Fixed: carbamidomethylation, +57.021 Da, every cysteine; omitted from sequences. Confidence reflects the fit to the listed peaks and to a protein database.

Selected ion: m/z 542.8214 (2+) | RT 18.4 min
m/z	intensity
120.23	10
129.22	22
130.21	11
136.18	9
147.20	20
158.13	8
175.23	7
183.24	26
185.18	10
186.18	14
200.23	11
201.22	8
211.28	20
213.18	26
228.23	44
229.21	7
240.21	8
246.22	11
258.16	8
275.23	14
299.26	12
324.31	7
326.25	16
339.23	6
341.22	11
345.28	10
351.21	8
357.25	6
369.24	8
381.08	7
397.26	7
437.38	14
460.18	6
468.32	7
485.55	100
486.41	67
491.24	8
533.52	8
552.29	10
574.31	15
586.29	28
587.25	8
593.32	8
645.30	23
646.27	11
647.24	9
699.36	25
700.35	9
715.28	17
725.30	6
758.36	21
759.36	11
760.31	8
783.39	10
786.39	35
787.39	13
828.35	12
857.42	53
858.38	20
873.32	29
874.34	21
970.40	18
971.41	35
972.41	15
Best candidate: INASLTPIGAK
Assignment confidence: near certain, 99%
Mods: none | Formula: C48H85N13O15 | Explained intensity: 28% | Bonds covered: 6 of 10 | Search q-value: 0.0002 | Neutral mass: 1083.628 Da | Residues whose order the peaks leave open: T6-I8, G9-K11
Assigned peaks:
  857.42 y9+
  228.23 b2+
  971.41 y10+
  786.39 y8+
  586.29 y6+
  699.36 y7+
  858.38 y9+ 13C
  972.41 y10+ 13C
  275.23 y3+
  787.39 y8+ 13C
  700.35 y7+ 13C
  587.25 y6+ 13C
  468.32 y5-NH3+

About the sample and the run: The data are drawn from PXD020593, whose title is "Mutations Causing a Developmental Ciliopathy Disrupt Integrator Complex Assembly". The study's record names Drosophila melanogaster and Homo sapiens. Experimental condition: strain: S2. Peptides were generated by digestion with trypsin. Spectra from Orbitrap Fusion. Low-resolution MS/MS; allow 0.5 m/z on fragment masses.